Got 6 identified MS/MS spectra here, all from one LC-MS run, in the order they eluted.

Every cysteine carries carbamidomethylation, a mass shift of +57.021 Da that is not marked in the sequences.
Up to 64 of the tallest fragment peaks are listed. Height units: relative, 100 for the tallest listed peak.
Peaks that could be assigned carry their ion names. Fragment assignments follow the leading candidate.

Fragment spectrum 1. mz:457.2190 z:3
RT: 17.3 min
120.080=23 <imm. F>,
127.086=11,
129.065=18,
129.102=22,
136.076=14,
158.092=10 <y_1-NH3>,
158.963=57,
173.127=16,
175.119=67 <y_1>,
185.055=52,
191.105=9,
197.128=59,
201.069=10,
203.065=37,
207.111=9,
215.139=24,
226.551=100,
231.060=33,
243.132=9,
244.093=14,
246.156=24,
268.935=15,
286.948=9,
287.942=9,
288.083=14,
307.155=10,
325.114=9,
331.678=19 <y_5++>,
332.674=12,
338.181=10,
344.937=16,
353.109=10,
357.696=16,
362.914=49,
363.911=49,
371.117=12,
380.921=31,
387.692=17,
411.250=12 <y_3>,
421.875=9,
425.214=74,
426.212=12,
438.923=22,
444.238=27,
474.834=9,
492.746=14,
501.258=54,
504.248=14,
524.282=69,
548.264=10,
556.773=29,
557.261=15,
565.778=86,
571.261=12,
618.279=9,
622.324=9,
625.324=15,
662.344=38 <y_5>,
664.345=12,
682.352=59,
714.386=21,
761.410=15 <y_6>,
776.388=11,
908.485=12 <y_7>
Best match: MNESFVHNHVR (very likely, 90%)
Modified residues: none
Neutral mass: 1368.635 Da
Order taken from the database: M1-S4, H7-N8, H9-V10
Likely also present: DDGTVSYR/2 at m/z 456.71, with b_2 231.060, b_3 288.083, y_2 338.181, y_3 425.214, y_4 524.282, y_6 682.352

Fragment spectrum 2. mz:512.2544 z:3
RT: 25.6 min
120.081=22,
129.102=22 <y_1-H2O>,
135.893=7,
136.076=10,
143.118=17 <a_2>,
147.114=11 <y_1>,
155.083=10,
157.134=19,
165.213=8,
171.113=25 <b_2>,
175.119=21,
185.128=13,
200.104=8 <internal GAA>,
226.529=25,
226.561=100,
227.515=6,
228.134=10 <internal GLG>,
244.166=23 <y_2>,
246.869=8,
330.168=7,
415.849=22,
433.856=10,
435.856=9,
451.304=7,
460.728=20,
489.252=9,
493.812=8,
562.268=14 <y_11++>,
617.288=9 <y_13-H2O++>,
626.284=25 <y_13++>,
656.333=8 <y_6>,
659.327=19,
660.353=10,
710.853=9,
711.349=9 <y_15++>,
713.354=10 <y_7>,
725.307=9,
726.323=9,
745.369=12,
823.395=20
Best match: LGLGAADSHGPADEPK (very likely, 90%)
Modified residues: none
Neutral mass: 1533.741 Da
Order taken from the database: G4-A5, A6-H9, P11-E14

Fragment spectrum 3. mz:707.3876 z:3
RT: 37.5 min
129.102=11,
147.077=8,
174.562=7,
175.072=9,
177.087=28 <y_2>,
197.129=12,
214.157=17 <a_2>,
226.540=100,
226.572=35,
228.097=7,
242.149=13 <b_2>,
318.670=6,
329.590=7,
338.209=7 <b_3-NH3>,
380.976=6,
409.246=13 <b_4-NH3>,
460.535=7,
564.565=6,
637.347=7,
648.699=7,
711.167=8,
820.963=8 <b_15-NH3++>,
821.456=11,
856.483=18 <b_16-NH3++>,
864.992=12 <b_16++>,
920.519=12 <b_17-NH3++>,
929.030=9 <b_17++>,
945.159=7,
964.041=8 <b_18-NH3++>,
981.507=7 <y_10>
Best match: QLLALKEQTNPRPPAAQSSA (very likely, 90%)
Modified residues: none
Neutral mass: 2119.141 Da
Order taken from the database: Q1-L2, L3-N10, P11-A16, S19-A20

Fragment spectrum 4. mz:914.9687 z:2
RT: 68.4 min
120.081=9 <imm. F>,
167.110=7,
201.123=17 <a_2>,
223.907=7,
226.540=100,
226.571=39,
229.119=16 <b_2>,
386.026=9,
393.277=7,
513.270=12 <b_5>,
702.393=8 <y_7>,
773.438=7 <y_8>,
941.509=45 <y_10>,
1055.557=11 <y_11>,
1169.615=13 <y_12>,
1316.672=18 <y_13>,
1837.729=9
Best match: DIVNAFNNPAAAQASGIR (very likely, 90%)
Modified residues: none
Neutral mass: 1827.923 Da
Order taken from the database: D1-I2, V3-A5, P9-A10, A12-R18

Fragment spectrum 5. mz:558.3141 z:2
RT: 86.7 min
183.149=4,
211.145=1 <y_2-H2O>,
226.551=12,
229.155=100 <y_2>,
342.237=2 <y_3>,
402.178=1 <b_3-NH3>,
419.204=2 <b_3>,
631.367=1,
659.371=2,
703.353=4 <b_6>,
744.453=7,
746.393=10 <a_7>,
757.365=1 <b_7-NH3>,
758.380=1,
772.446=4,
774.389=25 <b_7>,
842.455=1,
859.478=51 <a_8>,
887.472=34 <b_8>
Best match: DFRLNGALPI (very likely, 90%)
Modified residues: none
Neutral mass: 1114.614 Da
Order taken from the database: D1-R3, L4-G6, P9-I10

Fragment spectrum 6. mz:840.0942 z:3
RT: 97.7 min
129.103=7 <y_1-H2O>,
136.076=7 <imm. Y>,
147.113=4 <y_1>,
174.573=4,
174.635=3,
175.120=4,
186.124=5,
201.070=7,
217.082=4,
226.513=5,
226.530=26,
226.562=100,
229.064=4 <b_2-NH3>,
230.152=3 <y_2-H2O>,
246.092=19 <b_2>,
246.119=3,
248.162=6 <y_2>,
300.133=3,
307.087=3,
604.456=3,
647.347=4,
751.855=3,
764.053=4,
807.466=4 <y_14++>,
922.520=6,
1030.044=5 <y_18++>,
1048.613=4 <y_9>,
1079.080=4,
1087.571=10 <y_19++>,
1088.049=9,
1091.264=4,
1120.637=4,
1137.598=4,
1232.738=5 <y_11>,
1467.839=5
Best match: MNVDTDTQFAYLAGIRDFVLTK (very likely, 90%)
Modified residues: none
Neutral mass: 2517.261 Da
Order taken from the database: M1-N2, T5-Q8, F9-Y11, L12-A13, G14-L20

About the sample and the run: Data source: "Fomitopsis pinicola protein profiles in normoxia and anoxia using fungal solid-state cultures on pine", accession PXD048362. Taxonomy: Fomitopsis pinicola. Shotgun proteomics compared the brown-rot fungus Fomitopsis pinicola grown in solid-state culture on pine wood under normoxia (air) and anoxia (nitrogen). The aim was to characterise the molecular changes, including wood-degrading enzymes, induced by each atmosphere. Proteins were proteolysed with trypsin. Instrument: Orbitrap Exploris 480.